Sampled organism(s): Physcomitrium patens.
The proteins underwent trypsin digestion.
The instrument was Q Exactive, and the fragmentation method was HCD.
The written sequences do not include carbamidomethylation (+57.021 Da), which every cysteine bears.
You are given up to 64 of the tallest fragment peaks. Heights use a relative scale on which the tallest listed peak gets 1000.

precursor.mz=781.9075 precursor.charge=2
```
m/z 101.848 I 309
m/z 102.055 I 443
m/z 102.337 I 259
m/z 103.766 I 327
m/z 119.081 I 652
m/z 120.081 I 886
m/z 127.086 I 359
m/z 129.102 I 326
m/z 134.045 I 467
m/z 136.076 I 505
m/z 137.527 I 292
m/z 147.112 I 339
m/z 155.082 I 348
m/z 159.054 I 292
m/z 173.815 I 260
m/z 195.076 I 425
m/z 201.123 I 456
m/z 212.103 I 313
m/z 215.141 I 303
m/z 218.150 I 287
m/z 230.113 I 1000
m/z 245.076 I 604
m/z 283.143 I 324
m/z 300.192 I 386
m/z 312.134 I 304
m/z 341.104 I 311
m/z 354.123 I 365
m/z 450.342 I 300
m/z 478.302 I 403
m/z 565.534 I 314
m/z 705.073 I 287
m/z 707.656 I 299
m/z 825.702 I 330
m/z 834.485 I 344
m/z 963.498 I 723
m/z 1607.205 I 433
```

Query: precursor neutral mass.
(m/z − 1.00728) × 2 = 1561.800 Da.

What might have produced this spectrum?
1. TQQEIENEIFLAK	99%

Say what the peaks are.
  102.055 immonium E
  120.081 immonium F
  129.102 y1-H2O+
  147.112 y1+
  201.123 y2-NH3+
  212.103 b2-H2O+
  218.150 y2+
  230.113 b2+
  478.302 y4+
  834.485 y7+
  963.498 y8+

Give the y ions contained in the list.
y1, y2, y4, y7 and y8.

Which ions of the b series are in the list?
b2.

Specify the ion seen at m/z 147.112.
At m/z 147.112: y1+, corresponding to the last residue (K), charge 1+.

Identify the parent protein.
Band 7 domain-containing protein (LOC112294432, A0A7I4D4P1), residues 272 to 284.